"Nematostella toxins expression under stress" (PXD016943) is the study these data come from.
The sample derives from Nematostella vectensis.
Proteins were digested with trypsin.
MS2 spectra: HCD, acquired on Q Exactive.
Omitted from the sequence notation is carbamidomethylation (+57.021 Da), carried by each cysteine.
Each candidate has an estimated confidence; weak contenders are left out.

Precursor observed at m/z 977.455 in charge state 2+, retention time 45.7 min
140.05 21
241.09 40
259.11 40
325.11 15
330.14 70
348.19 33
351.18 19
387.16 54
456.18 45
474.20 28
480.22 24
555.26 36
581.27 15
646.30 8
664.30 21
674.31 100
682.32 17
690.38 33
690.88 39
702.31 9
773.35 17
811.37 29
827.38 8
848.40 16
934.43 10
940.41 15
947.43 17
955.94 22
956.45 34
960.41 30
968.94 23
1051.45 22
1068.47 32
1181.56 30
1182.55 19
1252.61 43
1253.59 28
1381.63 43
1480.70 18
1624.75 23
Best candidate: (carb)-TNAGSVEAIQEHPNDSNK [0.90]
Modified residues: carbamylation on the N-terminus
Elemental formula: C78H124N26O33
Monoisotopic mass: 1952.8824 Da
Intensity explained: 65%
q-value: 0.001
Protein: Lethal giant larvae homologue 2 domain-containing protein (NEMVEDRAFT_v1g85009, A7RKR7)
Protein positions: 186-203
Neutral mass: 1952.895 Da
Identified fragments: 674.31 = y(6); 330.14 = b(3); 387.16 = b(4); 456.18 = b(5)-H2O; 1381.63 = y(12); 241.09 = b(2)-H2O; 259.11 = b(2); 555.26 = b(6)-H2O; 348.19 = y(3); 1068.47 = y(9); 1181.56 = y(10); 811.37 = y(7); 474.20 = b(5); 968.94 = precursor-NH3^2; 1624.75 = y(15); 1051.45 = y(9)-NH3; 1480.70 = y(13); 682.32 = y(12)-H2O^2; 773.35 = b(8); 848.40 = y(16)^2; 940.41 = y(8); 702.31 = b(7)